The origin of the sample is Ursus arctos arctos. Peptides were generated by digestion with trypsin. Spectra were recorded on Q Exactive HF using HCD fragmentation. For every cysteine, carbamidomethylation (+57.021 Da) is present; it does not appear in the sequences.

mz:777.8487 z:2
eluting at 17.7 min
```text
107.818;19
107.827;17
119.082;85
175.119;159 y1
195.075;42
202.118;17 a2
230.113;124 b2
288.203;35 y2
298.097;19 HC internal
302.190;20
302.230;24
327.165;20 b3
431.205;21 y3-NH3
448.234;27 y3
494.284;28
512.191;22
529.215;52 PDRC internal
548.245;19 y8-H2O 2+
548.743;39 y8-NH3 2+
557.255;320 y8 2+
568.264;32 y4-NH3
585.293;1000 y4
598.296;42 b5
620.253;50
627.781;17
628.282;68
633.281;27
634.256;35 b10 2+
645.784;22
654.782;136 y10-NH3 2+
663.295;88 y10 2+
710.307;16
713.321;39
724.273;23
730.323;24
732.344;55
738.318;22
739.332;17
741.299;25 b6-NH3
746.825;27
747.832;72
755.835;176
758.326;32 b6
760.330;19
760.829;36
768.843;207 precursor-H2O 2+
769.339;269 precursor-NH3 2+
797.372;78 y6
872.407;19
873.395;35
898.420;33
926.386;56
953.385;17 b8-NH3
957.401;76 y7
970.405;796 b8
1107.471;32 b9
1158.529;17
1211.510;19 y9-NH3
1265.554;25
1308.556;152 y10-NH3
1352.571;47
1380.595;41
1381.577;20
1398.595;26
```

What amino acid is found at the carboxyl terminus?
R (arginine).

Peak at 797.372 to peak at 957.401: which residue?
Observed 160.029, residue mass 160.031, matched to cysteine (C) with carbamidomethylation.

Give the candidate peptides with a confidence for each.
#1 TQPDRCPDHCLR (99%)

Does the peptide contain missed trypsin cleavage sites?
1, C-terminal to R5.

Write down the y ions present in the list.
y1, y2, y3, y4, y6, y7, y8 and y10.